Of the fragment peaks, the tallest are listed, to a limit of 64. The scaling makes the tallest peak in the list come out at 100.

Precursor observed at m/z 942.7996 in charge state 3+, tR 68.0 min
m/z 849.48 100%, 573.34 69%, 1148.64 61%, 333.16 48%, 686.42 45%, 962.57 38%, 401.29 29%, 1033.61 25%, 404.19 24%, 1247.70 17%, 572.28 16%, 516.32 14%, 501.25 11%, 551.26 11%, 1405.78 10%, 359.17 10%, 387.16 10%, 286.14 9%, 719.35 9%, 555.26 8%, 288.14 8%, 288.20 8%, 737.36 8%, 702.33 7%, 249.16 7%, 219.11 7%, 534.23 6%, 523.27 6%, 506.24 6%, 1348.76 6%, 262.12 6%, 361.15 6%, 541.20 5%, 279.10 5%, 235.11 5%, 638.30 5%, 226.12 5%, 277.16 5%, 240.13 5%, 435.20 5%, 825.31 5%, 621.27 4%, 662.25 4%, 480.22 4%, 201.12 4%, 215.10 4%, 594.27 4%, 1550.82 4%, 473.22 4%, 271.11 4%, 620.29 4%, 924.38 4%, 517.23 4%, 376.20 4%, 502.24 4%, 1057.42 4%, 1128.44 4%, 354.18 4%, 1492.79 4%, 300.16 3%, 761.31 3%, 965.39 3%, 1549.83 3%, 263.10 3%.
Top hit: ANFAFSVYDFDGSGTVDAIYLGDLLR
P(correct): 0.98
Lower-ranked matches: n/a
Monoisotopic mass: 2825.3548 Da; Explained intensity: 80%; Backbone bonds with an ion: 19 of 25; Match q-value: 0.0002; Protein: Myosin light chain alkali (A0A9E7YV02)
Annotation: 849.48: y7 | 573.34: y5 | 1148.64: y10 | 333.16: b3 | 686.42: y6 | 962.57: y8 | 401.29: y3 | 1033.61: y9 | 404.19: b4 | 1247.70: y11 | 516.32: y4 | 551.26: b5 | 1405.78: y13 | 286.14: internal VDA | 719.35: b7-18 | 288.20: y2 | 737.36: b7 | 249.16: internal IY-28 | 219.11: internal FA | 523.27: a5 | 1348.76: y12 | 262.12: internal NF | 541.20: internal YDFD | 279.10: internal YD | 235.11: internal FS | 638.30: b6 | 277.16: internal IY | 621.27: b6-17 | 480.22: internal NFAF | 201.12: internal TV | 215.10: internal VD | 1550.82: y15 isotope | 620.29: b6-18 | 376.20: a4 | 1492.79: y14 | 300.16: internal DAI | 1549.83: y15 | 263.10: internal DF

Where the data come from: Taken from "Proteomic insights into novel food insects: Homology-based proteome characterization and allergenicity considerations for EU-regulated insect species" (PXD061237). Digest: trypsin. Data acquired on Q Exactive HF.